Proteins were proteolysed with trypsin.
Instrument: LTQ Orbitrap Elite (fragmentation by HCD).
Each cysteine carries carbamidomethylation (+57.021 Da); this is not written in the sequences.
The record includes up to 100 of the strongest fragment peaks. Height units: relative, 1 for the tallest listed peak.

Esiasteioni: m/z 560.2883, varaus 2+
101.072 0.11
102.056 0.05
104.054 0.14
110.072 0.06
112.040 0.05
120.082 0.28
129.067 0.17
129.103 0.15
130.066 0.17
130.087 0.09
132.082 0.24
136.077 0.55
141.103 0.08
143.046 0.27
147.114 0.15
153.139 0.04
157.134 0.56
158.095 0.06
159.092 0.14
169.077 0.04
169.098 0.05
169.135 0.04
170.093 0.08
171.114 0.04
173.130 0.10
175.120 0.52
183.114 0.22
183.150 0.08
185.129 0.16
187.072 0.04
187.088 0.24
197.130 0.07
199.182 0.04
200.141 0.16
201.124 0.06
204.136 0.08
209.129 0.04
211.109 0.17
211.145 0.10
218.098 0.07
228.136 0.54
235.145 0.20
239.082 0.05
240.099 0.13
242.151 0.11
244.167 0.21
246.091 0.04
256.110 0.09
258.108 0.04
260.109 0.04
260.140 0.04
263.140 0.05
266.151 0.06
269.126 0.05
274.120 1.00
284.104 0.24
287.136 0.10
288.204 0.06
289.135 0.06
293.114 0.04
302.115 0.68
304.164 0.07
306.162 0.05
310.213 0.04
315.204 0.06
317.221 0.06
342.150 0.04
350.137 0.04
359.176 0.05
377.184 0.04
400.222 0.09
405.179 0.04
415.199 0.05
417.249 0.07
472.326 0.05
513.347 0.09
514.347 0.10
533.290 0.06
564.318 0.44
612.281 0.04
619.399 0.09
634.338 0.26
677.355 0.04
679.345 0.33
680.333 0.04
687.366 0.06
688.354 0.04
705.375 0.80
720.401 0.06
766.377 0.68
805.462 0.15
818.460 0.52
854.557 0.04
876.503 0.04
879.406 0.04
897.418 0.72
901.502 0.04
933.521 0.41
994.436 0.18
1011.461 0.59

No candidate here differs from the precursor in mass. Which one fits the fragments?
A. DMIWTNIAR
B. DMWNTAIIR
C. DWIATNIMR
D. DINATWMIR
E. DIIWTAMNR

Answer: C, DWIATNIMR. In terms of matched b and y ions, the counts are 1 for A, 3 for B, 8 for C, 2 for D and 1 for E.

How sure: almost certain
Matched peaks: 104.05 [imm M], 158.10 [y1-NH3], 159.09 [imm W], 175.12 [y1], 269.13 [int. ATN-H2O], 274.12 [a2], 284.10 [b2-H2O], 287.14 [int. ATN], 289.14 [y2-NH3], 302.12 [b2], 306.16 [y2], 359.18 [int. NIM], 400.22 [int. IATN], 415.20 [b3], 533.29 [y4], 634.34 [y5], 687.37 [y6-H2O], 688.35 [y6-NH3], 705.38 [y6], 818.46 [y7]
Further peaks fit a co-eluting peptide: AIGAGEFALLR/2 at m/z 559.32, with 185.13 [b2], 242.15 [b3], 288.20 [y2], 472.33 [y4], 619.40 [y5], 805.46 [y7], 876.50 [y8], 933.52 [y9]